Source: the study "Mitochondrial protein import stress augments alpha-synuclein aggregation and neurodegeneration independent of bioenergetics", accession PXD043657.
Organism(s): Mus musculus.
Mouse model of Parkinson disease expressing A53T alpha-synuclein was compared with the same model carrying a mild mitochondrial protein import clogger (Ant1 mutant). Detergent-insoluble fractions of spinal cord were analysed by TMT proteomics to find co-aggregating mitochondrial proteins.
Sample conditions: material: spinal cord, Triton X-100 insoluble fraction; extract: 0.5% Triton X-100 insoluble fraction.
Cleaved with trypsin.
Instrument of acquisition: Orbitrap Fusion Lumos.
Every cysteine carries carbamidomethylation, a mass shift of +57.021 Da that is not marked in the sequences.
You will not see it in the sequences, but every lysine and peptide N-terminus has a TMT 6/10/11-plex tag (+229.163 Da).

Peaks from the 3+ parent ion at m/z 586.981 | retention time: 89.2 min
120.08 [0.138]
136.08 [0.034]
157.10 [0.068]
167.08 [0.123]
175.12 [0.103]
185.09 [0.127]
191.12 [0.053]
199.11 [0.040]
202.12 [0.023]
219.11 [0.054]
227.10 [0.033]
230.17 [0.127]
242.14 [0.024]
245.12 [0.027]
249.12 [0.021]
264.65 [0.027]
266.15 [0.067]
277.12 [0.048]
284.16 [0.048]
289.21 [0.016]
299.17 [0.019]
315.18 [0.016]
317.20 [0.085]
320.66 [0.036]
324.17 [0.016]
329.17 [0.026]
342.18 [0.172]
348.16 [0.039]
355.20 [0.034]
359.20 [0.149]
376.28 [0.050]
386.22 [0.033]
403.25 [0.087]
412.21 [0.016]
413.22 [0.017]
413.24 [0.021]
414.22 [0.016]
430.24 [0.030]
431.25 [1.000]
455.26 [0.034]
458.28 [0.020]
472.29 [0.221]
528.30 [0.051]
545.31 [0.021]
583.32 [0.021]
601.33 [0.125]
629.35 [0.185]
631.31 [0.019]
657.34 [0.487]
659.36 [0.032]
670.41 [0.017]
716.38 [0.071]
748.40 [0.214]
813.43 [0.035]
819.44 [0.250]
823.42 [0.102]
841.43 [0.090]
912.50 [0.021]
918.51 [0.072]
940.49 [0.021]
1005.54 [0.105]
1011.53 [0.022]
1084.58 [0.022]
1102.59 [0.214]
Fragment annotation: 175.12 (y1+) | 359.20 (y3+) | 472.29 (y4+) | 601.33 (y5+) | 748.40 (y6+) | 819.44 (y7+) | 918.51 (y8+) | 1005.54 (y9+) | 1102.59 (y10+) | 317.20 (b1+) | 431.25 (b2+) | 528.30 (b3+) | 657.34 (b4+) | 841.43 (b6+) | 940.49 (b7+) | 1011.53 (b8+) | 245.12 (y2-NH3+) | 342.18 (y3-NH3+) | 455.26 (y4-NH3+) | 583.32 (y5-H2O+) | 1084.58 (y10-H2O+) | 413.24 (b2-H2O+) | 414.22 (b2-NH3+) | 823.42 (b6-H2O+) | 289.21 (a1+) | 403.25 (a2+) | 629.35 (a4+) | 813.43 (a6+) | 912.50 (a7+) | 157.10 (internal PS-CO) | 167.08 (internal PS-H2O) | 185.09 (internal PS) | 191.12 (internal AF-CO) | 199.11 (internal PE-CO) | 219.11 (internal AF) | 227.10 (internal PE) | 249.12 (internal FE-CO) | 266.15 (internal PSV-H2O) | 277.12 (internal FE) | 284.16 (internal PSV) | 348.16 (internal AFE) | 355.20 (internal PSVA) | 631.31 (internal PSVAFE) | 120.08 (immonium F) | 230.17 (cleaved tag)
Candidate: SNPEPSVAFELPSR (prob. 0.99)
Elemental formula: C75[13C]4H124N19[15N]O25
Explained intensity: 90%
Cleavages seen: 12 of 13
Source protein: Myelin-associated glycoprotein (Mag, P20917)
Residues: 436-449
Precursor neutral mass: 1757.921 Da
Residues whose order the peaks leave open: P12-S13